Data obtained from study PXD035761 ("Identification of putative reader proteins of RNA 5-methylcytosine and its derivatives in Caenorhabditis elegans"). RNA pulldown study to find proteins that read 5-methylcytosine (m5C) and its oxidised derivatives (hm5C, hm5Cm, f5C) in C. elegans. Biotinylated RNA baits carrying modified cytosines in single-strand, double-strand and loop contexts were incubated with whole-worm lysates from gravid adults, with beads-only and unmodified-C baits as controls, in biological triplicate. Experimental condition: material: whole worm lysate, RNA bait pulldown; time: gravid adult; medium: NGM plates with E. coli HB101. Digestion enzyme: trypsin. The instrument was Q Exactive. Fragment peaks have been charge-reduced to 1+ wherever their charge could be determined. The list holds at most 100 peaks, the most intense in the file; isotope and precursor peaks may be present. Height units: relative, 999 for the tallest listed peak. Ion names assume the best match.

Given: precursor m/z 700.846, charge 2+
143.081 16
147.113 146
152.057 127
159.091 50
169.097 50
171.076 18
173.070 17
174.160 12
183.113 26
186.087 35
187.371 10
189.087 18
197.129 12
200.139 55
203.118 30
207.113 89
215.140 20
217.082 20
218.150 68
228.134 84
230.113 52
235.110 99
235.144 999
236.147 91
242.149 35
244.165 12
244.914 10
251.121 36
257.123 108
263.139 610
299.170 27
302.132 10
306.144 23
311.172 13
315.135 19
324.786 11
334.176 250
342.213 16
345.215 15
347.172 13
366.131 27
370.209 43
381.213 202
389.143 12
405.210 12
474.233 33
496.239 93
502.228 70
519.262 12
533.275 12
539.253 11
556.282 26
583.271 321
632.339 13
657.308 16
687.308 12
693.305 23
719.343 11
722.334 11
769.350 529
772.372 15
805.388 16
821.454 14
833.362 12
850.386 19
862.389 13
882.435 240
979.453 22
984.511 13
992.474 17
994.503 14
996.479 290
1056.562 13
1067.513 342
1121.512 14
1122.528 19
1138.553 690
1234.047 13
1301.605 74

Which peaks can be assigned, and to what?
y(1) = 147.11, y(2) = 218.15, y(3) = 381.21, y(4) = 496.24, y(5) = 583.27, y(6) = 769.35, y(7) = 882.44, y(8) = 996.48, y(9) = 1067.51, y(10) = 1138.55, y(11) = 1301.61, b(2) = 263.14, b(3) = 334.18, b(4) = 405.21, b(6) = 632.34, y(2)-H2O = 200.14, y(8)-NH3 = 979.45, b(5)-NH3 = 502.23, a(2) = 235.14, AA internal = 143.08, AN internal = 186.09, NL internal = 228.13, AAN internal = 257.12, ANL internal = 299.17, YAA internal = 306.14, SDY internal = 366.13, AANL internal = 370.21, WSD internal = 389.14, imm(W) = 159.09, a(2) 13C = 236.15

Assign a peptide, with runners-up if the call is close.
VYAANLWSDYAK (99%)

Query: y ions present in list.
y1, y2, y3, y4, y5, y6, y7, y8, y9, y10 and y11.